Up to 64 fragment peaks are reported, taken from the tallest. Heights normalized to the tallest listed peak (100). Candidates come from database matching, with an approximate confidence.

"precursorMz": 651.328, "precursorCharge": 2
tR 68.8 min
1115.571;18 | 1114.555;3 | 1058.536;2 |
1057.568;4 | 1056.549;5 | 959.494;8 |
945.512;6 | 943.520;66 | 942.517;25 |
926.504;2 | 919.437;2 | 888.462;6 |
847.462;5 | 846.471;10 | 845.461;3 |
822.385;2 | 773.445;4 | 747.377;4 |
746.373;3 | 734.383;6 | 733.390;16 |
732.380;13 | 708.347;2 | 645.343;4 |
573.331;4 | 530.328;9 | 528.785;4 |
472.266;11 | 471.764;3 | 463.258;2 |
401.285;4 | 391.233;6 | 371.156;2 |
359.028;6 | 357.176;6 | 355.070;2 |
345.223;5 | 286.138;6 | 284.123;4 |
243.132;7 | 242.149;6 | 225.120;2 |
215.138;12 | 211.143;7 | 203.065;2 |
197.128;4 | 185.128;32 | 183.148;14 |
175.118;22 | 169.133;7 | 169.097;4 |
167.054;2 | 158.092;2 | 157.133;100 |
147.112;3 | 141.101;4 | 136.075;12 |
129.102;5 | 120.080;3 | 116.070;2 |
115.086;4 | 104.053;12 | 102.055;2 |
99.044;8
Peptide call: GGMPADSILDAVR (prob. 90%)
Chemical formula: C54H92N16O19S
Calculated monoisotopic mass: 1300.6445 Da
Bond coverage: 7 of 12
From protein: Putative Universal stress protein (NITMOv2_3828, A0A0K2GHW2)
Position in protein: 242-254
Taxon: Nitrospira moscoviensis
Residues the ladder does not order: G1-M3, S7-I8, L9-D10, A11-V12
Assigned peaks: 104.053: Imm-M, 158.092: y1-NH3, 175.118: y1, 345.223: y3, 528.785: y10^2, 573.331: y5, 773.445: y7, 888.462: y8, 959.494: y9, 1056.549: y10
Another precursor seems to contribute: AIGDPLSDELIR (2+), giving 185.128: b2, 242.149: b3, 357.176: b4, 401.285: y3, 530.328: y4, 732.380: y6, 845.461: y7, 942.517: y8

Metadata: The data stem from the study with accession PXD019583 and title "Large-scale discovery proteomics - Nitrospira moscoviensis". Sample: Nitrospira moscoviensis. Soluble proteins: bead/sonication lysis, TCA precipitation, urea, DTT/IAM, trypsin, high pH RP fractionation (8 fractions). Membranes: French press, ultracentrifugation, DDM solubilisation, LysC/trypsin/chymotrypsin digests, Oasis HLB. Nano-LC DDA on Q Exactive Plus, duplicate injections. Recorded for this sample: run type: fraction series; strain: M-1; genome: NZ_CP011801.1; material: cells; medium: NOB mineral salts medium with nitrite; setting: membrane bioreactor, steady state; extract: soluble protein fraction, high pH reversed-phase fractionated; fraction: high pH fraction 3. Digestion: trypsin.